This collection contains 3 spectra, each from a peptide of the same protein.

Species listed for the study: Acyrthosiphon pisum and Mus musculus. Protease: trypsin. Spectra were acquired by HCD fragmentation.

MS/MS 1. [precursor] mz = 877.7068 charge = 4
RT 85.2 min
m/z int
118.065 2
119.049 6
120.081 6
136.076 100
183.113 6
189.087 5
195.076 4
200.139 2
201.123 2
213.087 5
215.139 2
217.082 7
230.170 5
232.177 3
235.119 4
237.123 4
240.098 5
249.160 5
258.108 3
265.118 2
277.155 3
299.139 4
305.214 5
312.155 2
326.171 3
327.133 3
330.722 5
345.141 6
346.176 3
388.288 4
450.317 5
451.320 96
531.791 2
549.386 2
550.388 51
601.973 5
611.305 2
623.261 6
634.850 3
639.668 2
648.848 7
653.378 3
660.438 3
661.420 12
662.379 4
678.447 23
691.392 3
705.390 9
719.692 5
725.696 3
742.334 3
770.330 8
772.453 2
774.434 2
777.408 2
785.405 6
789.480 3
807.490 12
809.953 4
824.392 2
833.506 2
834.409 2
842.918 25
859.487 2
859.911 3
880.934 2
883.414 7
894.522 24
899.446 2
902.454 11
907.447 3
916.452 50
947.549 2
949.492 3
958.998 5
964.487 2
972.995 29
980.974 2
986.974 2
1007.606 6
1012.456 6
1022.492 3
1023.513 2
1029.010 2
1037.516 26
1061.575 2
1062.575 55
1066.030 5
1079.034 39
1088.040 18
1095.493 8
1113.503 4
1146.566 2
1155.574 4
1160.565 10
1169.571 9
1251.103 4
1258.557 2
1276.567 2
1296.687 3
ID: LATDK[+304.2071]NDPHLC[+57.0215]DFIETYYLSEQVK[+304.2071], 0.99
Interpreted peaks:
136.08 → Y immonium
451.32 → y1
1062.58 → b7
550.39 → y2
916.45 → b13^2
1079.03 → b16-H2O^2
973.00 → b14^2
1037.52 → b15^2
842.92 → b12^2
894.52 → y5
678.45 → y3
1088.04 → b16^2
661.42 → y3-NH3
807.49 → y4
1160.57 → b17-H2O^2
705.39 → b10^2
1169.57 → b17^2
770.33 → internal PHLC[+57.0215]DF
217.08 → internal TD
648.85 → b9^2
623.26 → internal PHLC[+57.0215]D
785.41 → b11^2
120.08 → F immonium
345.14 → internal SEQ
183.11 → internal LS-H2O
1007.61 → y6
189.09 → internal TD-CO
305.21 → cleaved tag
249.16 → internal YL-CO
213.09 → internal DP
240.10 → internal EQ-H2O
235.12 → internal PH
1251.10 → b18^2
237.12 → internal TY-CO
299.14 → internal YY-CO
662.38 → internal DK[+304.2071]N
327.13 → internal YY
660.44 → y3-H2O
789.48 → y4-H2O
725.70 → b16^3
1296.69 → b9
258.11 → internal EQ
907.45 → b13-H2O^2
277.16 → internal YL
964.49 → b14-NH3^2
947.55 → b6
265.12 → internal TY
201.12 → internal LS
611.31 → b13^3
531.79 → b7^2
834.41 → b18^3
1029.01 → b15-NH3^2
833.51 → b5
777.41 → internal DK[+304.2071]ND

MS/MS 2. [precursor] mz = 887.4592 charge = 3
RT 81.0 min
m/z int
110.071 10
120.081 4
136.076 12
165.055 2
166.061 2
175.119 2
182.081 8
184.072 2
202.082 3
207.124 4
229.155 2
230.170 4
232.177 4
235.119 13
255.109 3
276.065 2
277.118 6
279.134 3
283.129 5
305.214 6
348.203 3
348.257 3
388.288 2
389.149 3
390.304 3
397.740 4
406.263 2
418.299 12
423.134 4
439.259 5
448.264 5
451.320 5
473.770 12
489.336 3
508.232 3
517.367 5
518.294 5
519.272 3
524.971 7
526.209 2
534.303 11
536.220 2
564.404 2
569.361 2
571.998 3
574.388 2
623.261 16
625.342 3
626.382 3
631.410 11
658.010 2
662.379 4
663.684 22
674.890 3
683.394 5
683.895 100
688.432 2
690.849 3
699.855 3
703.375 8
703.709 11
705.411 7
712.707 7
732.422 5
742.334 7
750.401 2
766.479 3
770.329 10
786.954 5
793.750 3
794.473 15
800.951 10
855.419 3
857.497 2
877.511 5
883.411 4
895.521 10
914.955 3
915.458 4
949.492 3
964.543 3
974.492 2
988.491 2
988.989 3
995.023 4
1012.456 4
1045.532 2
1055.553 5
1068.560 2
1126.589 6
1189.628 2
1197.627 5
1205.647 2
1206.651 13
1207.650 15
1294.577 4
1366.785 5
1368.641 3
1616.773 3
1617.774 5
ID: [+304.2071]-LATDK[+304.2071]NDPHLC[+57.0215]DFIETY, 0.99
Interpreted peaks:
683.90 → b7^2
623.26 → internal PHLC[+57.0215]D
418.30 → b1
136.08 → Y immonium
110.07 → H immonium
800.95 → b9^2
770.33 → internal PHLC[+57.0215]DF
182.08 → y1
705.41 → b4
305.21 → cleaved tag
1366.79 → b7
283.13 → y2
732.42 → b8^2
662.38 → internal DK[+304.2071]N
995.02 → b12^2
423.13 → internal C[+57.0215]DF
1294.58 → y10
120.08 → F immonium
626.38 → b6^2
489.34 → b2
390.30 → a1
348.20 → internal PHL
508.23 → internal PHLC[+57.0215]
674.89 → b7-H2O^2
389.15 → internal LC[+57.0215]D
569.36 → b5^2
536.22 → internal LC[+57.0215]DF
526.21 → internal HLC[+57.0215]D
1189.63 → b15^2
1068.56 → b13^2
857.50 → b10^2

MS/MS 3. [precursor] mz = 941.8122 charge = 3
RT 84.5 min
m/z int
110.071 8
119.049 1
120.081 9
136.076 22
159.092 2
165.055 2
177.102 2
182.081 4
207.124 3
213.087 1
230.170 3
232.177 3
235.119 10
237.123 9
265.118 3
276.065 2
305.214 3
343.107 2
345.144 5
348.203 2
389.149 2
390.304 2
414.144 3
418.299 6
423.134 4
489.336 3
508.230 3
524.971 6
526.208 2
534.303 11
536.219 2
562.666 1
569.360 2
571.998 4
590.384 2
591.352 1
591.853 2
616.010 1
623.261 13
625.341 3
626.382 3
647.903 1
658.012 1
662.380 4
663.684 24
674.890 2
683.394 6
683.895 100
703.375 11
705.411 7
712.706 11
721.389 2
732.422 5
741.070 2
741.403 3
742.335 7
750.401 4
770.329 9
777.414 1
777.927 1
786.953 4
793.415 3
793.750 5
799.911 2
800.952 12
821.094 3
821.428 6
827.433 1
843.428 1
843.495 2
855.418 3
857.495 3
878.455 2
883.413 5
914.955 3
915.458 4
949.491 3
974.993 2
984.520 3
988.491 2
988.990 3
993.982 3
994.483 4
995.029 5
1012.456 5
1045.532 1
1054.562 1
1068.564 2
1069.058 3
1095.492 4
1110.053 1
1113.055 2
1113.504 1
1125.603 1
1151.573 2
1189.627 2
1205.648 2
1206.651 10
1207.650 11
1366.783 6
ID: [+304.2071]-LATDK[+304.2071]NDPHLC[+57.0215]DFIETYY, 0.99
Interpreted peaks:
683.90 → b7^2
136.08 → Y immonium
623.26 → internal PHLC[+57.0215]D
800.95 → b9^2
235.12 → internal PH
120.08 → F immonium
770.33 → internal PHLC[+57.0215]DF
237.12 → internal TY-CO
110.07 → H immonium
705.41 → b4
418.30 → b1
1366.78 → b7
345.14 → y2
995.03 → b12^2
732.42 → b8^2
662.38 → internal DK[+304.2071]N
182.08 → y1
423.13 → internal C[+57.0215]DF
489.34 → b2
626.38 → b6^2
305.21 → cleaved tag
207.12 → internal PH-CO
1069.06 → b13^2 M+1
857.50 → b10^2
508.23 → internal PHLC[+57.0215]
265.12 → internal TY
348.20 → internal PHL
674.89 → b7-H2O^2
389.15 → internal LC[+57.0215]D
536.22 → internal LC[+57.0215]DF
1189.63 → b15^2
526.21 → internal HLC[+57.0215]D
569.36 → b5^2
1068.56 → b13^2
590.38 → b3
276.07 → internal C[+57.0215]D
390.30 → a1
213.09 → internal DP

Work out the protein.
Ferritin heavy chain (Fth1, P09528, Mus musculus).

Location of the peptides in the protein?
LATDKNDPHLCDFIETY (121-137), LATDKNDPHLCDFIETYY (121-138), LATDKNDPHLCDFIETYYLSEQVK (121-144).

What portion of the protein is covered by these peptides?
Residues covered: 24; residues in the protein: 182; coverage: 13%.